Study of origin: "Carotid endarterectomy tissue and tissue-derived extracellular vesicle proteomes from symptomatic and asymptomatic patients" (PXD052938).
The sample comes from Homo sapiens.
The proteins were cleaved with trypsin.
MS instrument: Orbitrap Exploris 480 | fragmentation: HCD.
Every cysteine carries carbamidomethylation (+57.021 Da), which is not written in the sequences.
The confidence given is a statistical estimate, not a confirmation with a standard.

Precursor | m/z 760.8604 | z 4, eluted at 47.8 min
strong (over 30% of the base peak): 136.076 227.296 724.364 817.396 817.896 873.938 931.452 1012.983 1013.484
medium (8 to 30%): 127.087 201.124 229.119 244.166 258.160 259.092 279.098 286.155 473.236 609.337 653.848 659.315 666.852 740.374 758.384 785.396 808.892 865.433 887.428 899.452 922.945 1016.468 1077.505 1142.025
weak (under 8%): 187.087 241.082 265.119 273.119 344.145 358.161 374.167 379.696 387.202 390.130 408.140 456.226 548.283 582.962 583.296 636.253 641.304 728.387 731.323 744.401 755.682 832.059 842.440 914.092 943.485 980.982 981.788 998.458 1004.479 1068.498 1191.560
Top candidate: VWTSGQVEEYDLDADDINSRVEM(ox)KPK, 0.99
Mods: oxidation on M23
Molecular formula: C130H202N34O48S
Mass error: -0.2 ppm
Intensity explained: 80%
Backbone bonds with an ion: 13 of 25
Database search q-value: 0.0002
Order taken from the database: V1-W2, S4-Q6, D13-A14, I17-K24, P25-K26
Peaks accounted for: {"136.08": "immonium Y", "201.12": "internal VE-CO", "229.12": "internal VE", "241.08": "internal EE-H2O", "244.17": "y2", "258.16": "a2", "259.09": "internal EE", "273.12": "internal SGQ", "279.10": "internal YD", "286.16": "b2", "344.15": "internal DLD", "358.16": "internal VEE", "374.17": "internal TSGQ", "387.20": "b3", "390.13": "internal EYD-H2O", "408.14": "internal EYD", "456.23": "b4-H2O", "582.96": "y15³⁺", "583.30": "y15³⁺ isotope", "609.34": "y10²⁺", "641.30": "b6-H2O", "659.32": "b6", "666.85": "y11²⁺", "724.36": "y12²⁺", "740.37": "b7-H2O", "758.38": "b7", "785.40": "y14-CH4SO²⁺", "817.40": "y14²⁺", "817.90": "y14²⁺ isotope", "865.43": "y15-NH3²⁺", "873.94": "y15²⁺", "887.43": "b8", "899.45": "y16-CH4SO²⁺", "922.95": "y16-NH3²⁺", "931.45": "y16²⁺", "980.98": "y17-CH4SO²⁺", "998.46": "b9-H2O", "1004.48": "y17-NH3²⁺", "1012.98": "y17²⁺", "1013.48": "y17²⁺ isotope", "1016.47": "b9", "1068.50": "y18-H2O²⁺", "1077.51": "y18²⁺", "1142.03": "y19²⁺", "1191.56": "y20²⁺"}